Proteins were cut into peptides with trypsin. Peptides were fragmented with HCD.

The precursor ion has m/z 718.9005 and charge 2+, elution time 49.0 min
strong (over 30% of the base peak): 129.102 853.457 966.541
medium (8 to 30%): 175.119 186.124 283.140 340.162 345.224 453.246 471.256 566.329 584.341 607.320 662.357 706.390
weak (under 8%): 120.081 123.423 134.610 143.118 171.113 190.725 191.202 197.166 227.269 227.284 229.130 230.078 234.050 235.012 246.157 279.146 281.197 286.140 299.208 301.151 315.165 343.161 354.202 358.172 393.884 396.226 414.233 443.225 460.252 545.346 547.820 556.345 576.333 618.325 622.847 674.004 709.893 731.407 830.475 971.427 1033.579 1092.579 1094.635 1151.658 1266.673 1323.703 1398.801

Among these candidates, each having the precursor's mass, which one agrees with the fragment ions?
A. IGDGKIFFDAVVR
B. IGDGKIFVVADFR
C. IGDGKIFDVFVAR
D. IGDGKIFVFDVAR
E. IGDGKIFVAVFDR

Best fit: D
The b and y ion matches total 17 for A, 19 for B, 20 for C, 22 for D and 19 for E.

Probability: 99%
Ions assigned:
120.081  Imm-F
143.118  a2
171.113  b2
175.119  y1
186.124  GK internal
229.130  y2-NH3
230.078  GDG internal
246.157  y2
286.140  b3
299.208  GKI internal
301.151  DGK internal
315.165  a4
343.161  b4
345.224  y3
358.172  GDGK internal
414.233  DGKI internal
443.225  y4-NH3
453.246  b5-H2O
460.252  y4
471.256  b5
547.820  y9++
556.345  a6
566.329  b6-H2O
576.333  y10++
584.341  b6
607.320  y5
662.357  y12++
706.390  y6
709.893  parent-H2O++
731.407  b7
830.475  b8
853.457  y7
966.541  y8
1092.579  b10
1094.635  y9
1151.658  y10
1323.703  y12